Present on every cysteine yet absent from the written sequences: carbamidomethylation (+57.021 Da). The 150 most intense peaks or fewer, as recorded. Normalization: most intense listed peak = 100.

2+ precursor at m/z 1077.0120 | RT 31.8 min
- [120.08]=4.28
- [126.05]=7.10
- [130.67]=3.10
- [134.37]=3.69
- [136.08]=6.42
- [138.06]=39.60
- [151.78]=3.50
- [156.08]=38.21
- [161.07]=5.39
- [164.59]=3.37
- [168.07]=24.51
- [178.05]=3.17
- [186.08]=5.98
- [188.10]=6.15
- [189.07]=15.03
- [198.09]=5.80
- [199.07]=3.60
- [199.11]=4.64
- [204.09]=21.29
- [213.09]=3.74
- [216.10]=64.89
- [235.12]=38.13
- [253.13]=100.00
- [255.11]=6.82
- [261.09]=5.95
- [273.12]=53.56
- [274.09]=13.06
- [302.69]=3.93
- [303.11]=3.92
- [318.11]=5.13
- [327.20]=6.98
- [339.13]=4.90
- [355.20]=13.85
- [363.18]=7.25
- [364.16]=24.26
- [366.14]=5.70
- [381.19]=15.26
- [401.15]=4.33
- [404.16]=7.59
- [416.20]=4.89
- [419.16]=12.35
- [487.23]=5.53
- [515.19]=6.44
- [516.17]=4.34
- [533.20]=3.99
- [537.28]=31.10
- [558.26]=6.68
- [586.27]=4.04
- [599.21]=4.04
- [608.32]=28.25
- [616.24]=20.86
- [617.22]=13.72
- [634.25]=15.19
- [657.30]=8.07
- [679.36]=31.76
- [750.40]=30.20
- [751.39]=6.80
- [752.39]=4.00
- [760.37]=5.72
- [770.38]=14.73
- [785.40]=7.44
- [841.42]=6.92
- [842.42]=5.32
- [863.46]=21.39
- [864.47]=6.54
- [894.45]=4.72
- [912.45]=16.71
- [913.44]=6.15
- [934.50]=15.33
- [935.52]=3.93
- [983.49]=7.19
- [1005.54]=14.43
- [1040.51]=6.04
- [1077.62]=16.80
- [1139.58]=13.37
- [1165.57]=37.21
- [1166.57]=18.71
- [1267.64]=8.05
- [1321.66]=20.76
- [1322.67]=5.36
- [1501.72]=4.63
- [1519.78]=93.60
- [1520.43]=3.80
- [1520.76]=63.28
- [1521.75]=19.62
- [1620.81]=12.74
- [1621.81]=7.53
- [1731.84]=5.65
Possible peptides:
#1 NTGMETPTGVCAALAAAGVQPH: 99%
Monoisotopic mass: 2152.0041 Da; Precursor mass error: +2.5 ppm; Bond coverage: 17 of 21; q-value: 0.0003; Termini: one end was not made by the enzyme; Order not fixed by the main ion series: N1-T2, P7-T8, G9-V10, G18-V19
Assignments:
* 156.08 = y1
* 253.13 = y2
* 381.19 = y3
* 537.28 = y5
* 608.32 = y6
* 679.36 = y7
* 750.40 = y8
* 863.46 = y9
* 934.50 = y10
* 1005.54 = y11
* 1165.57 = y12
* 1321.66 = y14
* 1519.78 = y16
* 760.37 = y16++
* 1620.81 = y17
* 216.10 = b2
* 273.12 = b3
* 404.16 = b4
* 533.20 = b5
* 634.25 = b6
* 235.12 = y2-H2O
* 363.18 = y3-H2O
* 364.16 = y3-NH3
* 751.39 = y16-H2O++
* 1731.84 = y18-H2O
* 198.09 = b2-H2O
* 199.07 = b2-NH3
* 255.11 = b3-H2O
* 515.19 = b5-H2O
* 516.17 = b5-NH3
* 616.24 = b6-H2O
* 617.22 = b6-NH3
* 188.10 = a2
* 161.07 = int. GM-CO
* 189.07 = int. GM
* 199.11 = int. TP
* 261.09 = int. ME
* 303.11 = int. CAA
* 318.11 = int. GME
* 327.20 = int. AALA
* 355.20 = int. PTGV
* 416.20 = int. CAAL
* 419.16 = int. TGME
* 1166.57 = y12 isotope
* 1322.67 = y14 isotope
* 1621.81 = y17 isotope

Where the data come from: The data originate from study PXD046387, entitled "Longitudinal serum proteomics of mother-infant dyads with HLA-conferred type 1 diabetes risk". The sample was prepared from Homo sapiens. Conditions of this sample: material: serum; clinical group: HLA-conferred type 1 diabetes risk. Proteins were proteolysed with trypsin. Fragmentation by HCD; spectra measured on Q Exactive HF.